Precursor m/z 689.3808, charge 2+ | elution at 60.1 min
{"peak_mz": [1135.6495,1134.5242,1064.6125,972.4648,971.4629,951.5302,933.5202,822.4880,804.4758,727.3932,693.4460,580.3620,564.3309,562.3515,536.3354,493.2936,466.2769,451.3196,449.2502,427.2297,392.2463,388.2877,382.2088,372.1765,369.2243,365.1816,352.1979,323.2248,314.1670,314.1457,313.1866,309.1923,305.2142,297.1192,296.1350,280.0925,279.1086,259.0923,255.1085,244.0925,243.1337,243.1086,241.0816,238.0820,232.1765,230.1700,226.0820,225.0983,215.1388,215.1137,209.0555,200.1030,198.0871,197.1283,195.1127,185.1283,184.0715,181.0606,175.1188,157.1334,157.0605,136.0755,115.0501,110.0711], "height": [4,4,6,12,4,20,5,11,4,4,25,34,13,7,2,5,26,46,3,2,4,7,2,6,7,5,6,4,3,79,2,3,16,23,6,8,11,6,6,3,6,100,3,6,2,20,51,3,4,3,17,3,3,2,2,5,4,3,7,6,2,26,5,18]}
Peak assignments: [(451.3196, "y1 +K(tmtpro)"), (580.3620, "y2 +E"), (693.4460, "y3 +L"), (822.4880, "y4 +E"), (951.5302, "y5 +E"), (1064.6125, "y6 +I"), (1135.6495, "y7 +A"), (243.1086, "b2 +NQ"), (314.1457, "b3 +A"), (427.2297, "b4 +I"), (562.3515, "y2-H2O"), (804.4758, "y4-H2O"), (933.5202, "y5-H2O"), (225.0983, "b2-H2O"), (226.0820, "b2-NH3"), (296.1350, "b3-H2O"), (297.1192, "b3-NH3"), (215.1137, "a2"), (157.1334, "internal-AI-CO"), (185.1283, "internal-AI"), (200.1030, "internal-QA"), (215.1388, "internal-IE-CO"), (241.0816, "internal-EE-H2O"), (243.1337, "internal-IE"), (259.0923, "internal-EE"), (313.1866, "internal-QAI"), (372.1765, "internal-IEE"), (305.2142, "intact tag")]
Ranking:
1) NQAIEELEK(tmtpro): 99%
PTMs: a TMTpro tag on K9 | Chemical formula: C53[13C]7H101N13[15N]2O21 | Matched intensity: 65% | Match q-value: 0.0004 | Source protein: Serine/threonine-protein kinase 26 (Stk26, Q99JT2) | Species: Mus musculus | Residues the ladder does not order: N1-Q2

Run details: Organism of origin: Mus musculus. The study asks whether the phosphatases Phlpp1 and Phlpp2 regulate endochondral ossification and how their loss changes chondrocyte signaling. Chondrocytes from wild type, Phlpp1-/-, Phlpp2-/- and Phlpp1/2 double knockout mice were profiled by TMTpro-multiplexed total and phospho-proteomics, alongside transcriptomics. Experimental condition: material: chondrocytes; extract: total protein (unenriched); fraction: 06. Peptides were generated by digestion with trypsin. The mass spectrometer was Orbitrap Fusion Lumos.